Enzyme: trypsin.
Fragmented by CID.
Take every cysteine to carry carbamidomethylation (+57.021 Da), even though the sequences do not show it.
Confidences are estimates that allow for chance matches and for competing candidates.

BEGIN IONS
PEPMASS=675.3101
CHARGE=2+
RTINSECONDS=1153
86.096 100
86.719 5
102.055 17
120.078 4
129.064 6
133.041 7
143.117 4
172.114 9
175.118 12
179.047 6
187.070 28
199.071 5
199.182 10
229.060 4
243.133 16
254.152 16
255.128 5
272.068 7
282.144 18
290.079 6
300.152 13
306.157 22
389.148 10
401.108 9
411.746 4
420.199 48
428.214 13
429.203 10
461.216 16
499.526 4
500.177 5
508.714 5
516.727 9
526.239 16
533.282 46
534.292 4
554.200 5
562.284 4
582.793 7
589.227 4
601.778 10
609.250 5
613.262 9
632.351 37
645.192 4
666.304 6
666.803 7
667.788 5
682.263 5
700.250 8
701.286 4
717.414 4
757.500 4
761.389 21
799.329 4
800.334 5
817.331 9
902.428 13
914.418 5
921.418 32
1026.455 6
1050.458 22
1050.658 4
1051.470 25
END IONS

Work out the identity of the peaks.
ion	m/z
imm(L/I)	86.096
a1+	102.055
imm(C(cam))	133.041
y1+	175.118
b2+	187.070
internal-IE	243.133
internal-EC-H2O	272.068
b3-H2O+	282.144
internal-EC	290.079
b3+	300.152
y2+	306.157
internal-CEV	389.148
y3+	420.199
y7++	461.216
y8-H2O++	516.727
y4+	533.282
b5+	589.227
y10-H2O++	601.778
y5+	632.351
parent-H2O++	666.304
parent-NH3++	666.803
b6-H2O+	700.250
y6+	761.389
b7-H2O+	799.329
b7+	817.331
y7+	921.418
b9-H2O+	1026.455
y8+	1050.458
y8+ iso1	1051.470

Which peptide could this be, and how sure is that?
EGIECEVINMR (confidence 99%)

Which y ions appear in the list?
y1, y2, y3, y4, y5, y6, y7 and y8.

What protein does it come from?
Pyruvate dehydrogenase E1 component subunit beta (PDHB, A0A9L0THY9), residues 257 to 267 (other genes whose proteins hold it: 1).